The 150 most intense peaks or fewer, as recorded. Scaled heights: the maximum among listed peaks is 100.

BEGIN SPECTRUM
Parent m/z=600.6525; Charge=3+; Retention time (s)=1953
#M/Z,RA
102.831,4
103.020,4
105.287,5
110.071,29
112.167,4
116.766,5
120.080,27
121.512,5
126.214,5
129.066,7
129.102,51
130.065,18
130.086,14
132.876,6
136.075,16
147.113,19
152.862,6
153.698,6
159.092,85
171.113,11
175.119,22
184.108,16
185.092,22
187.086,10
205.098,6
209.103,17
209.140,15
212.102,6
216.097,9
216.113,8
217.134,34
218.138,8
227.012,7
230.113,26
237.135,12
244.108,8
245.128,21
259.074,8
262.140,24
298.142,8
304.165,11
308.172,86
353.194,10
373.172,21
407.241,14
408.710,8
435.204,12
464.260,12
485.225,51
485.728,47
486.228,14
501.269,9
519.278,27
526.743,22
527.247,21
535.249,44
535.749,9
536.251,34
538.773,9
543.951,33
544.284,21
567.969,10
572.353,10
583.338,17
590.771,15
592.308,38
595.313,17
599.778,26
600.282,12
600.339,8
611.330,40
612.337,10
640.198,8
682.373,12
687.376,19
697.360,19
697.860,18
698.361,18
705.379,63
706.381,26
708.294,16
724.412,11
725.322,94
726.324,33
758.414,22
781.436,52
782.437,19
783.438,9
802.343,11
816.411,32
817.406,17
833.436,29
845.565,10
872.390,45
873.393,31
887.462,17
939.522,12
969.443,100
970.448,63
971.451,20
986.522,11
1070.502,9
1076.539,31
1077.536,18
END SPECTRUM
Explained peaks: 110.071 -> imm(H), 120.080 -> imm(F), 129.102 -> y1-H2O, 130.086 -> y1-NH3, 147.113 -> y1, 159.092 -> imm(W), 171.113 -> b2, 205.098 -> int GF, 209.103 -> int AH, 209.140 -> int HV-CO, 216.097 -> int QS, 216.113 -> int GW-CO, 237.135 -> int HV, 244.108 -> int GW, 262.140 -> y2, 304.165 -> int VGF, 308.172 -> b3, 353.194 -> y6^2, 373.172 -> y3-H2O, 407.241 -> b4, 408.710 -> y7-NH3^2, 464.260 -> b5, 501.269 -> y4-H2O, 519.278 -> y4, 538.773 -> y9^2, 543.951 -> y14^3, 544.284 -> y14^3 M+1, 583.338 -> a6, 595.313 -> y10^2, 611.330 -> b6, 612.337 -> b6 M+1, 697.360 -> y12^2, 697.860 -> y12^2 M+1, 698.361 -> y12^2 M+2, 705.379 -> y6, 706.381 -> y6 M+1, 724.412 -> b7, 781.436 -> b8, 782.437 -> b8 M+1, 783.438 -> b8 M+2, 816.411 -> y7-NH3, 833.436 -> y7, 1076.539 -> y9, 1077.536 -> y9 M+1
Top hit: VAHVGFLGWQSVKEDK
Confidence: firm
Alternative assignments: -
Explained intensity: 46% | Cleavages seen: 12 of 15 | Order not shown by the fragments: V1-A2, S11-V12, K13-E14

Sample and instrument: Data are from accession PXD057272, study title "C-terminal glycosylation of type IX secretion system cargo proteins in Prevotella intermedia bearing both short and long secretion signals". Organism: Prevotella intermedia ATCC 25611 = DSM 20706. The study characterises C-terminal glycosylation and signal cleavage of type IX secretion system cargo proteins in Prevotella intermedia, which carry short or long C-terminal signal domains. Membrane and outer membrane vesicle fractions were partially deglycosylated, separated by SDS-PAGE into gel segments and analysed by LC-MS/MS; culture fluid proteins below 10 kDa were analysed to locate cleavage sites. Cleavage enzyme: trypsin. Instrument for these spectra: Orbitrap Fusion Lumos.